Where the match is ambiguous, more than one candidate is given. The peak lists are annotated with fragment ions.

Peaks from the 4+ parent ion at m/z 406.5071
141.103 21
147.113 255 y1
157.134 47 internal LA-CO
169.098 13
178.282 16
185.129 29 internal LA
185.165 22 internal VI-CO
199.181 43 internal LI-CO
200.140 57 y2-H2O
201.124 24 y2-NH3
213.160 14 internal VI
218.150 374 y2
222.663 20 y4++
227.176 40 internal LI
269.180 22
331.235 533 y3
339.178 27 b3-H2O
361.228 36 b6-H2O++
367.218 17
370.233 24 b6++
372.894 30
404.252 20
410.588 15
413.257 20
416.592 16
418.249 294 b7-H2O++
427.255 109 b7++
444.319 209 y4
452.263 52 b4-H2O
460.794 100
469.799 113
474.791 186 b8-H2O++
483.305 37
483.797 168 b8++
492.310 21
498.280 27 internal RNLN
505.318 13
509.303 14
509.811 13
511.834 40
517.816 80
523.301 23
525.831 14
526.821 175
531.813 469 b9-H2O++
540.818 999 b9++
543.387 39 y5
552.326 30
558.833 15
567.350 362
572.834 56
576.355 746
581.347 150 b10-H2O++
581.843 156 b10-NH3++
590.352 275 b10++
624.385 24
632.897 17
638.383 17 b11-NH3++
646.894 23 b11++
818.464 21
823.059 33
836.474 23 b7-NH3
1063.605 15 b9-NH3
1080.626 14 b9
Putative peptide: EARLIRNLNVILAK (prob. 99%)
Precursor mass error: +0.1 ppm
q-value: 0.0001
Protein: Alpha-2-macroglobulin receptor-associated protein (LRPAP1, P30533)
Location: 108-121
Protein's organism: Homo sapiens
Neutral mass: 1621.999 Da

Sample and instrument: The study's record names Homo sapiens and Mus musculus. The sample: genotype: JMJD5 wild type. Proteolysis was carried out with trypsin. Mass spectrometer: Orbitrap Fusion Lumos. Fragmentation method: HCD.